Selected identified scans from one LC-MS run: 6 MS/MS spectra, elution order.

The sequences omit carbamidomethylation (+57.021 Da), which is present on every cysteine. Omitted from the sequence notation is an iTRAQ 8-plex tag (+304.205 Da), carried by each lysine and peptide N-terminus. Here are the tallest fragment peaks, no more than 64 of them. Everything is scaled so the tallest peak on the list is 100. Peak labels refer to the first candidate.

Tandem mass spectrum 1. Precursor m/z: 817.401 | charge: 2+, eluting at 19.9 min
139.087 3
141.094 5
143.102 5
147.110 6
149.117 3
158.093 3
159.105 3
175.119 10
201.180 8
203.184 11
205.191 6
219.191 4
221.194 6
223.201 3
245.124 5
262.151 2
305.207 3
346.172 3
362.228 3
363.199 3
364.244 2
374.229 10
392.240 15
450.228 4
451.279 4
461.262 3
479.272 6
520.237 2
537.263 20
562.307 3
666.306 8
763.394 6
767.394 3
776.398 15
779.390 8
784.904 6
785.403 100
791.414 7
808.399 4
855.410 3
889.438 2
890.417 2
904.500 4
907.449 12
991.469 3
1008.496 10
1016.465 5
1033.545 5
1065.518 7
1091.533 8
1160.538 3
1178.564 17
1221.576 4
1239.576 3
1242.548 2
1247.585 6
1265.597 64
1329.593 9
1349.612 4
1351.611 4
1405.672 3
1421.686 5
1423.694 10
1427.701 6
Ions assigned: 175.119 is y1, 262.151 is y2, 363.199 is y3, 450.228 is y4, 537.263 is y5, 666.306 is y6, 779.390 is y7, 907.449 is y8, 1008.496 is y9, 479.272 is b2, 855.410 is b5, 158.093 is y1-NH3, 245.124 is y2-NH3, 346.172 is y3-NH3, 520.237 is y5-NH3, 889.438 is y8-H2O, 890.417 is y8-NH3, 991.469 is y9-NH3, 1091.533 is y10-CH4SO, 1178.564 is y11-CH4SO, 461.262 is b2-H2O, 904.500 is b6-CH4SO, 1033.545 is b7-CH4SO, 451.279 is a2, 785.403 is precursor-CH4SO++, 808.399 is precursor-H2O++
Likeliest peptide: SSM[Oxidation]TQLESSTSR - 99%
Modifications: oxidation on M3 | Elemental formula: C57[13C]7H112N19[15N]O27S | Theoretical neutral mass: 1632.7932 Da | Bonds covered: 10 of 11

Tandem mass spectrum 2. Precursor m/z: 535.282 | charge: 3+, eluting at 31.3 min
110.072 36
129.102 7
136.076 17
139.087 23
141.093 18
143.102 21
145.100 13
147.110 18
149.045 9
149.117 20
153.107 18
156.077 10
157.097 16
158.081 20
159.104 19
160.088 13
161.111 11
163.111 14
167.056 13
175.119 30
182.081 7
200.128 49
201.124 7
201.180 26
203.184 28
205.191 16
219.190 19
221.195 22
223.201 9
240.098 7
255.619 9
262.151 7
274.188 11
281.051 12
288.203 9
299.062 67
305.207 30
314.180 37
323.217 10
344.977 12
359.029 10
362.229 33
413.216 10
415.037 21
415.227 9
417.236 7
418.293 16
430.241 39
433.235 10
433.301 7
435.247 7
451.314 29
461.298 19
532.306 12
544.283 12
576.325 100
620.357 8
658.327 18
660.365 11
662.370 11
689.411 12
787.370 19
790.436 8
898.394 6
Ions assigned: 175.119 is y1, 262.151 is y2, 430.241 is y4, 544.283 is y5, 658.327 is y6, 787.370 is y7, 362.229 is b1, 461.298 is b2, 576.325 is b3, 689.411 is b4, 413.216 is y4-NH3, 898.394 is y8-NH3, 433.301 is a2
Likeliest peptide: GVDLQENNPASR - 99%
Modifications: only the fixed ones | Elemental formula: C59[13C]7H110N21[15N]O24 | Theoretical neutral mass: 1602.8269 Da | Bonds covered: 10 of 11

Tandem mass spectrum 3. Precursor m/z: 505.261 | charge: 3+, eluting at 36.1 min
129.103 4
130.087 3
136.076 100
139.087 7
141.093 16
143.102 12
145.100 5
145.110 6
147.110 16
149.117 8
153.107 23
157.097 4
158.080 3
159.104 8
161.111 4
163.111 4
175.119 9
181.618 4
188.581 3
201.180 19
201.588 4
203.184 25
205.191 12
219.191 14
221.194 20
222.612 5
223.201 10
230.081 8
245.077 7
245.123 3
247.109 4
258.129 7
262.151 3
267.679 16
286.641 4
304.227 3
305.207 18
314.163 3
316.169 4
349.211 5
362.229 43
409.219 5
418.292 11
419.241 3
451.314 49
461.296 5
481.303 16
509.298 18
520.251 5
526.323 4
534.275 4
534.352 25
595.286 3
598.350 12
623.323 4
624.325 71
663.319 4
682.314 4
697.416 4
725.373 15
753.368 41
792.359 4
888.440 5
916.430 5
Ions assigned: 451.314 is y1, 598.350 is y2, 362.229 is b1, 509.298 is b2, 624.325 is b3, 753.368 is b4, 916.430 is b5, 534.352 is y2-CH4SO, 697.416 is y3-CH4SO, 481.303 is a2, 725.373 is a4, 888.440 is a5, 245.077 is int(DE), 136.076 is Y immonium
Likeliest peptide: GFDEYM[Oxidation]K - 99%
Modifications: oxidation on M6 | Elemental formula: C54[13C]14H104N14[15N]2O20S | Theoretical neutral mass: 1512.7744 Da | Bonds covered: 6 of 6

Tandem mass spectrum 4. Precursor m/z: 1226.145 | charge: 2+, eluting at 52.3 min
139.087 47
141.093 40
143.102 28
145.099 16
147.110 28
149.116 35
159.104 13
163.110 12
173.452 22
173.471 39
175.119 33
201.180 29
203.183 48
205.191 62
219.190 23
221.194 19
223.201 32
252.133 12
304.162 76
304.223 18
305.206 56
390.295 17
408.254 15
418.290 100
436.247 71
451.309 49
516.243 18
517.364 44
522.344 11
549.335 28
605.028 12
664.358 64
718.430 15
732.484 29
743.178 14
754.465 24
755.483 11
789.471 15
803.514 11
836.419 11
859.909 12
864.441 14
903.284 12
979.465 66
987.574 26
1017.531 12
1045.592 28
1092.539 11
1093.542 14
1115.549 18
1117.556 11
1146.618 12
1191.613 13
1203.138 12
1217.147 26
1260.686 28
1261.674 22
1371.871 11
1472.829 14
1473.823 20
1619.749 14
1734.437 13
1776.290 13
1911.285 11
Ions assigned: 175.119 is y1, 304.162 is y2, 516.243 is y4, 1045.592 is y6, 1260.686 is y8, 1472.829 is y10, 436.247 is b1, 549.335 is b2, 664.358 is b3, 864.441 is b5, 979.465 is b6, 1092.539 is b7, 1191.613 is b8, 408.254 is a1, 1217.147 is precursor-H2O++, 1093.542 is b7 13C, 1473.823 is y10 13C
Likeliest peptide: MLDAEDIVNTPKPDER - 99%
Modifications: only the fixed ones | Elemental formula: C91[13C]14H175N27[15N]2O35S | Theoretical neutral mass: 2450.2936 Da | Bonds covered: 11 of 15 | Taxon: Sus scrofa

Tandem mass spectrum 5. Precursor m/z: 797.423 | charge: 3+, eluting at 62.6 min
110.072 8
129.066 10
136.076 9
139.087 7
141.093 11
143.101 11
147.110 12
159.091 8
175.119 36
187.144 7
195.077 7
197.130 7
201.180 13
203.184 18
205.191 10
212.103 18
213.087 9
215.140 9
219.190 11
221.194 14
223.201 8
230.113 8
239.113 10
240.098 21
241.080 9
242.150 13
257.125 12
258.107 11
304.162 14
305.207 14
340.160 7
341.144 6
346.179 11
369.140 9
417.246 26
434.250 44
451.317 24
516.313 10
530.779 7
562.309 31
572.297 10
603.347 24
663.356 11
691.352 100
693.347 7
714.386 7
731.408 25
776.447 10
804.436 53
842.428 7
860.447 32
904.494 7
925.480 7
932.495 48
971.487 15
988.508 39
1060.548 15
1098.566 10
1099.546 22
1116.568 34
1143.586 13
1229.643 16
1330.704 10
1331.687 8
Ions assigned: 175.119 is y1, 304.162 is y2, 417.246 is y3, 516.313 is y4, 603.347 is y5, 731.408 is y6, 860.447 is y7, 988.508 is y8, 1116.568 is y9, 1229.643 is y10, 1330.704 is y11, 434.250 is b1, 562.309 is b2, 691.352 is b3, 804.436 is b4, 932.495 is b5, 1060.548 is b6, 714.386 is y6-NH3, 842.428 is y7-H2O, 971.487 is y8-NH3, 1098.566 is y9-H2O, 1099.546 is y9-NH3, 1143.586 is b7-H2O, 663.356 is a3, 776.447 is a4, 187.144 is int(TL-CO), 197.130 is int(TL-H2O), 212.103 is int(QT-H2O), 215.140 is int(TL), 230.113 is int(QT), 240.098 is int(QE-H2O), 242.150 is int(LQ), 257.125 is int(QQ), 258.107 is int(QE)
Likeliest peptide: EQELQQTLQQEQSVLER - 99%
Modifications: only the fixed ones | Elemental formula: C93[13C]7H168N29[15N]O37 | Theoretical neutral mass: 2389.2392 Da | Bonds covered: 16 of 16

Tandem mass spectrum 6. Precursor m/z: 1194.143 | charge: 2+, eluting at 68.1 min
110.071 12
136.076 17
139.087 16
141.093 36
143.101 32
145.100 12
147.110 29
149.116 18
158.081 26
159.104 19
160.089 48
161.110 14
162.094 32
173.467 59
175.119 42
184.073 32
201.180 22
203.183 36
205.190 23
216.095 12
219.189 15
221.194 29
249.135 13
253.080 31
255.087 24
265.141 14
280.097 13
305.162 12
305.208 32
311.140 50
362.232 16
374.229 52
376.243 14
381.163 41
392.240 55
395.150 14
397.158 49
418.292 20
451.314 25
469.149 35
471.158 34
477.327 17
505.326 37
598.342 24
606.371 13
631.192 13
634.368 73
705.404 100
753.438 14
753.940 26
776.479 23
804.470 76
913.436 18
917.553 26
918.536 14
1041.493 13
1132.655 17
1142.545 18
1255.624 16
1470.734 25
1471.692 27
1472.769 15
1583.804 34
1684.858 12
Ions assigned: 175.119 is y1, 598.342 is y4, 913.436 is y7, 1041.493 is y8, 1142.545 is y9, 1255.624 is y10, 1470.734 is y12, 1583.804 is y13, 392.240 is b1, 505.326 is b2, 634.368 is b3, 705.404 is b4, 804.470 is b5, 917.553 is b6, 1132.655 is b8, 305.162 is y2-NH3, 477.327 is a2, 606.371 is a3, 776.479 is a5, 136.076 is Y immonium
Likeliest peptide: SLEAVITNLTQGEEYLFR - 99%
Modifications: only the fixed ones | Elemental formula: C100[13C]7H171N26[15N]O34 | Theoretical neutral mass: 2386.2687 Da | Bonds covered: 12 of 17

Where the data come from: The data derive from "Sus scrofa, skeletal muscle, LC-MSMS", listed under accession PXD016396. Species sampled: Sus scrofa domesticus. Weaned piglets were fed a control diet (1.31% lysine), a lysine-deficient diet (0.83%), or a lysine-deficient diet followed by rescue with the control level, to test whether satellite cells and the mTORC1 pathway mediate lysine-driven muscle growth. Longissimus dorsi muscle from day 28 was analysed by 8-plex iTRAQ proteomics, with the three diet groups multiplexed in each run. Muscle lysed in SDS/urea buffer with PMSF, reduced with TCEP, alkylated with iodoacetamide, trypsin digested, iTRAQ 8-plex labelled, pooled and fractionated; nano-LC-MS/MS on an Orbitrap instrument. Conditions of this sample: run type: fraction series; strain: Duroc x Landrace x Large White crossbred; material: longissimus dorsi skeletal muscle; multiplexed diets: control (1.31% lysine), lysine deficiency (0.83% lysine), lysine rescue, pooled reference; fraction: 8. Enzyme used for proteolysis: trypsin. Spectra were recorded on Orbitrap Fusion using HCD fragmentation.